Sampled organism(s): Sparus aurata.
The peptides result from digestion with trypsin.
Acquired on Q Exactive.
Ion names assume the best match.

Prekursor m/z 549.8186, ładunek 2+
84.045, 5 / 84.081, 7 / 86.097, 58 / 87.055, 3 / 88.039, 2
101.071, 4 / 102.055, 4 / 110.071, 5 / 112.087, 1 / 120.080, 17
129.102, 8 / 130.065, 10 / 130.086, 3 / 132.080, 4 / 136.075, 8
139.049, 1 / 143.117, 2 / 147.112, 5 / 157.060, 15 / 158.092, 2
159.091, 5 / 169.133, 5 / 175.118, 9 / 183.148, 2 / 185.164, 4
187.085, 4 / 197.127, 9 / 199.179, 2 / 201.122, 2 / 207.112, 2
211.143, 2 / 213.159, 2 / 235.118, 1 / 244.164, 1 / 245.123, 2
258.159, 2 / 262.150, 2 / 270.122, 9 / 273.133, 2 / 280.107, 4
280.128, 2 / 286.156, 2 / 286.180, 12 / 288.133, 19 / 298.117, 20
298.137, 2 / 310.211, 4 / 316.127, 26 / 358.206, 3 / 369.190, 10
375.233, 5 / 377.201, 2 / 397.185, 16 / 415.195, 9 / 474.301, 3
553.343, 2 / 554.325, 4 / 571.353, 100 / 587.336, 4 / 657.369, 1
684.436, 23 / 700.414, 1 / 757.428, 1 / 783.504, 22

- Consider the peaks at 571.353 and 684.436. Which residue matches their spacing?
  The step is 113.083; leucine or isoleucine (L/I) has residue mass 113.084 and matches it.

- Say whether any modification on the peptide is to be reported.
  None.

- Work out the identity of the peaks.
  84.045 imm E-H2O | 86.097 imm L/I | 102.055 a_1+ | 112.087 imm R-NH3 | 158.092 y_1-NH3+ | 159.091 imm W | 169.133 PV-CO internal | 175.118 y_1+ | 183.148 IP-CO internal | 185.164 VI-CO internal | 197.127 PV internal | 201.122 IS internal | 211.143 IP internal | 213.159 VI internal | 245.123 y_2-NH3+ | 258.159 WV-CO internal | 262.150 y_2+ | 286.156 WV internal | 286.180 y_5++ | 288.133 a_2+ | 298.117 b_2-H2O+ | 310.211 VIP internal | 316.127 b_2+ | 358.206 y_3-NH3+ | 375.233 y_3+ | 397.185 b_3-H2O+ | 415.195 b_3+ | 474.301 y_4+ | 553.343 y_5-H2O+ | 554.325 y_5-NH3+ | 571.353 y_5+ | 684.436 y_6+ | 783.504 y_7+

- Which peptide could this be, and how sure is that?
  EWVIPVISR [0.99]